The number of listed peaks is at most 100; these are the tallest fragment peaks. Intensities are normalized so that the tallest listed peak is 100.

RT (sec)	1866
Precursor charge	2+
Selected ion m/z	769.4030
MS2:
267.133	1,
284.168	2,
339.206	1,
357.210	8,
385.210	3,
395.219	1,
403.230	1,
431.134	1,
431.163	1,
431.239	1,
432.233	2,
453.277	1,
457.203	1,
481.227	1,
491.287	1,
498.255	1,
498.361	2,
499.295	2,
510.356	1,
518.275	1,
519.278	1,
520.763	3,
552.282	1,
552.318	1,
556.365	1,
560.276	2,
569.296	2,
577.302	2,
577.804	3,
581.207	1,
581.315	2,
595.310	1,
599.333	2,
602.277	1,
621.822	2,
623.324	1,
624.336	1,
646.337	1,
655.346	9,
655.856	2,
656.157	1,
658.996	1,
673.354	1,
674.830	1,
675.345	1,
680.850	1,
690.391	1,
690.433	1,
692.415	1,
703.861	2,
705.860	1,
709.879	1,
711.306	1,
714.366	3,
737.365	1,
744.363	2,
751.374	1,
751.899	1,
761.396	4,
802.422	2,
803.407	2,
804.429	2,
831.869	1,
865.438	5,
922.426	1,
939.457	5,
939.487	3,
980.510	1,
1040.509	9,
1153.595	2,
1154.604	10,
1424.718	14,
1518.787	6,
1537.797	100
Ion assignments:
431.239: y3+ +QQR
560.276: y4+ +E
673.354: y5+ +L
939.457: y7+ +HE
1040.509: y8+ +T
520.763: y8++
1153.595: y9+ +L
577.302: y9++
655.346: y11++ +GV
1424.718: y12+ +N(+0.98)
385.210: b4+
599.333: b6+ +LT
865.438: b8+ +HE
922.426: y7-NH3+
646.337: y11-H2O++
703.861: y12-H2O++
1537.797: prec+
577.804: y9++ iso1
ID: IN(+0.98)GVLTHELEQQR 99%
PTMs: deamidation on N2; Molecular formula: C65H108N20O23; Precursor error: +1.2 ppm; Explained intensity: 62%; Cleavages seen: 8 of 12; From protein: TIGR02594 family protein (CCNA_03348, A0A0H3CBC8); Residues the ladder does not order: G3-V4, H7-E8, Q11-R13

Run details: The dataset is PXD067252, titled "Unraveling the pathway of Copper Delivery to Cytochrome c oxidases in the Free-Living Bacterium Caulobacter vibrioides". The specimen is from Caulobacter vibrioides NA1000. Digestion: trypsin. Mass spectrometer: timsTOF Pro.